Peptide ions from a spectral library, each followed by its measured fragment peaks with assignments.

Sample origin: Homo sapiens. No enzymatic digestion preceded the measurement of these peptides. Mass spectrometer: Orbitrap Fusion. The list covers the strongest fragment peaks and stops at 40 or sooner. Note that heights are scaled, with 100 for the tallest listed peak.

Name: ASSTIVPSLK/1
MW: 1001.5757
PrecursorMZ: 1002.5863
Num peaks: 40
146.547 3
146.563 3
147.113 5 y(1)
167.081 4 internal PS-H2O
173.439 4
185.092 4 internal PS
225.171 4
258.109 3
260.197 12 y(2)
280.166 6 internal PSL-H2O
284.161 7 internal VPS
298.176 7 internal PSL
311.137 12
329.146 32
347.156 10 b(4)
347.229 8 y(3)
371.192 4
397.209 3
410.204 5
414.235 3
424.220 14
426.271 13 y(4)-H2O
428.215 8
432.247 17 a(5)
442.230 29 b(5)-H2O
444.282 100 y(4)
460.241 15 b(5)
505.278 3
523.288 3
524.318 3
541.298 3 b(6)-H2O
543.351 19 y(5)
880.079 3
880.186 3
885.482 6
886.464 15
903.493 42
972.549 3
984.550 7
985.533 56
Est. probability: 99%